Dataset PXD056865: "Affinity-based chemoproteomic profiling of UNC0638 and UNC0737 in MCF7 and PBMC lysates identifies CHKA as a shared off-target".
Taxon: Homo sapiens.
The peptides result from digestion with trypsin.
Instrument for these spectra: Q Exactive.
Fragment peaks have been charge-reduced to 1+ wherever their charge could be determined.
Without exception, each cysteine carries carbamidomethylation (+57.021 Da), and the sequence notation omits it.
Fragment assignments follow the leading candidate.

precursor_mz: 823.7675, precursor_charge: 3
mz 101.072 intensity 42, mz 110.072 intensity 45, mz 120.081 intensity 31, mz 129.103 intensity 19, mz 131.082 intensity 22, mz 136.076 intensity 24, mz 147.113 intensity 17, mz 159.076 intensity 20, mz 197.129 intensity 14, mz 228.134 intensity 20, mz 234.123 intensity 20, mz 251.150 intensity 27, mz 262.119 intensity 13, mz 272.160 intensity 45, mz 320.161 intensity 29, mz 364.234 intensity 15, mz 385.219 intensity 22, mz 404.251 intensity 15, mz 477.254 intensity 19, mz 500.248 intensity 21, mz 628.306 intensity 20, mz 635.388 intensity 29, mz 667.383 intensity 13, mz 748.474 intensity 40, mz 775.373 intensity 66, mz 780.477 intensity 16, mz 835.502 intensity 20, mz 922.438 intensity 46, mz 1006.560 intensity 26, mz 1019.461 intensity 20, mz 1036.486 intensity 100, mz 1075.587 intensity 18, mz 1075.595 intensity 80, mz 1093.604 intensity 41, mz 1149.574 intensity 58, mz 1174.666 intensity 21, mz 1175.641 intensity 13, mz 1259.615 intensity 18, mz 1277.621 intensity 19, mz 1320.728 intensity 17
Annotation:
147.113 y1
385.219 y3
500.248 y4
628.306 y5
775.373 y6
922.438 y7
1036.486 y8
1149.574 y9
1277.621 y10
159.076 b2
272.160 b3
635.388 b6
748.474 b7
835.502 b8
1006.560 b10
1093.604 b11
1320.728 b13
129.103 y1-18
1019.461 y8-17
1259.615 y10-18
1075.587 b11-18
1174.666 b12-18
1175.641 b12-17
131.082 a2
228.134 int. VQ
234.123 int. NF-28
251.150 int. LH
262.119 int. NF
364.234 int. ILH
101.072 Q immonium
110.072 H immonium
120.081 F immonium
Possible identities: {"SAIILHLSNGSVQINFFQDHTK": "99%"}
Mods: none | Elemental formula: C111H173N31O33 | Calculated monoisotopic mass: 2468.2812 Da | Error: -0.2 ppm | Share of listed intensity explained: 82% | Bonds covered: 16 of 21 | Precursor neutral mass: 2468.281 Da | Order not shown by the fragments: S1-A2, I4-H6, N9-G10, H20-T21